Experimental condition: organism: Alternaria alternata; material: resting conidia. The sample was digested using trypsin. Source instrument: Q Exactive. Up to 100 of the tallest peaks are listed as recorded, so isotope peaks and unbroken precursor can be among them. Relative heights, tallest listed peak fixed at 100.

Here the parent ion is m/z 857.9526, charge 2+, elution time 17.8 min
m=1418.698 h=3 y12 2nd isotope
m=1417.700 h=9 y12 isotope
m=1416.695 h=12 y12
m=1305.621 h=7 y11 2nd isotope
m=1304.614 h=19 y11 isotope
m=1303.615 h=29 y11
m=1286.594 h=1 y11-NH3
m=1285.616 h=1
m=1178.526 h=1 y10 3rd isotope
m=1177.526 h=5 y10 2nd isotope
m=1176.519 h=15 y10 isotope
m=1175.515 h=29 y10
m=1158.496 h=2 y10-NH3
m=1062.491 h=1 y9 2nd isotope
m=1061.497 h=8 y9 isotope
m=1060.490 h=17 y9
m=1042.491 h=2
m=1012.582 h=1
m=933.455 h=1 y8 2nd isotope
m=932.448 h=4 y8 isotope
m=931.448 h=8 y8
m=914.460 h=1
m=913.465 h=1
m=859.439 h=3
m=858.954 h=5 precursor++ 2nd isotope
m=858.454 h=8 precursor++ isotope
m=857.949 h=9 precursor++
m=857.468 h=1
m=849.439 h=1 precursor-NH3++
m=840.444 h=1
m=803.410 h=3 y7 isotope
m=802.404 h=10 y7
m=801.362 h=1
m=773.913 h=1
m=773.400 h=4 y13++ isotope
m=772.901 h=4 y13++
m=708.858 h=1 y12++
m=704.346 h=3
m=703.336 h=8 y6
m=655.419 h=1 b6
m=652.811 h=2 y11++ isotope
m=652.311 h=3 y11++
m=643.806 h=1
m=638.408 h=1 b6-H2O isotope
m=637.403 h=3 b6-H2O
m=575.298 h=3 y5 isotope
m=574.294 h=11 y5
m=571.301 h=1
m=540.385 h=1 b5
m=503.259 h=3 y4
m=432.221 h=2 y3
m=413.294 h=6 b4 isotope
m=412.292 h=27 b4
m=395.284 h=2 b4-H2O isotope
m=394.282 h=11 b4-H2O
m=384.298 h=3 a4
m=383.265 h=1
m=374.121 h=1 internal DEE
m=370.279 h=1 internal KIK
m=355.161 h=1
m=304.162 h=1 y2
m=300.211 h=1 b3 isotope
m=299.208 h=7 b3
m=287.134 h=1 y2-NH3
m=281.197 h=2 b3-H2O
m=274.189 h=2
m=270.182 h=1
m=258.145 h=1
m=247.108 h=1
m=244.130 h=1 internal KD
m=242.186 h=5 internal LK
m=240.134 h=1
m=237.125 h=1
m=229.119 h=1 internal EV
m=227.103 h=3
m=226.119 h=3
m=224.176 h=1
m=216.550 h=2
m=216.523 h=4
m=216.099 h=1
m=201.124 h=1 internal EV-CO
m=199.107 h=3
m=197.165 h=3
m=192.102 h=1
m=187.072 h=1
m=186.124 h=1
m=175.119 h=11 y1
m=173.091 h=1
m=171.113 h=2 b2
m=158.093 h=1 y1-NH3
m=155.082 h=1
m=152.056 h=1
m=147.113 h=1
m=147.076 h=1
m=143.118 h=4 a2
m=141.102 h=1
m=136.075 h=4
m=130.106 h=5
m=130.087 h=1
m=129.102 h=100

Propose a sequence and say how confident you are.
GLKIKDEEVEAAQER
Probability correct: 0.99